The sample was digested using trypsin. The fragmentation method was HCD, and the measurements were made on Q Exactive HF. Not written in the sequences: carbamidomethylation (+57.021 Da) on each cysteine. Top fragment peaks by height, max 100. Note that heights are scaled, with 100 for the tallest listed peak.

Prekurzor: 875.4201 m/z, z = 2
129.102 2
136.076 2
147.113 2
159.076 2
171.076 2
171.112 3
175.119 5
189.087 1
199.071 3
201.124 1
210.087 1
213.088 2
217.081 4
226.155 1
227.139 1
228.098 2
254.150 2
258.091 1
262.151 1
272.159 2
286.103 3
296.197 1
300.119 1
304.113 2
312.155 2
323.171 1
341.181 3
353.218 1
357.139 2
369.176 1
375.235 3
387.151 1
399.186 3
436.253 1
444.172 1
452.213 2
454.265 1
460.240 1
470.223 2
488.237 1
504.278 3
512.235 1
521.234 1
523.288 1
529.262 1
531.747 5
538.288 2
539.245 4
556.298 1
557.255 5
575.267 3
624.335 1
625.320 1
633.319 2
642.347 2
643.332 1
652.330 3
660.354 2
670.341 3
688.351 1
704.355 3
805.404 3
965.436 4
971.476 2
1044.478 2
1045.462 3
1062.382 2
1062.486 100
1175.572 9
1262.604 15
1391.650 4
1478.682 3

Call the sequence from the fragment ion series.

Converting the precursor at m/z 875.4201 (2+) to neutral mass gives 1748.826 Da.

Start at 19.018 (water plus a proton) and follow the y series from the C-terminus:
y1 175.119: +156.101 = R
y2 262.151: +87.032 = S
y3 375.235: +113.084 = L/I
y4 504.278: +129.043 = E
y5 633.319: +129.041 = E
y6 704.355: +71.036 = A
y7 805.404: +101.049 = T
y8 965.436: +160.032 = C(+57.02)
y9 1062.486: +97.050 = P
y10 1175.572: +113.086 = L/I
y11 1262.604: +87.032 = S
y12 1391.650: +129.046 = E
y13 1478.682: +87.032 = S
Final y -> MH+: 271.15 = residues not identified by this step

b series from the N-terminal end, starting value H+ (1.007):
b2 171.112: +170.105 = perhaps A + V, or G + L/I (order unknown)
b3 272.159: +101.047 = T
b5 488.237: +216.078 = perhaps D + T, or E + S (order unknown)
b6 575.267: +87.030 = S
b7 688.351: +113.084 = L/I

From these steps alone: [170.105 Da]TSESLPCTAEELSR. Leu and Ile weigh the same, so both are written L.

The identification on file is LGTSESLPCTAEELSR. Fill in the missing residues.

170.105 Da is LG, whose residues add up to 170.106.
Calculated mass 1748.825 Da; observed 1748.826 Da.

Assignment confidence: 99%
Peak assignments: 175.119: y1, 262.151: y2, 375.235: y3, 504.278: y4, 633.319: y5, 704.355: y6, 805.404: y7, 965.436: y8, 1062.486: y9, 531.747: y9^2, 1175.572: y10, 1262.604: y11, 1391.650: y12, 1478.682: y13, 171.112: b2, 272.159: b3, 488.237: b5, 575.267: b6, 688.351: b7, 1044.478: y9-H2O, 1045.462: y9-NH3, 254.150: b3-H2O, 341.181: b4-H2O, 470.223: b5-H2O, 557.255: b6-H2O, 670.341: b7-H2O, 460.240: a5, 660.354: a7, 159.076: GT internal, 171.076: TS-H2O internal, 189.087: TS internal, 199.071: SE-H2O internal, 201.124: SL internal, 217.081: SE internal, 258.091: PC internal, 286.103: SES-H2O internal, 304.113: SES internal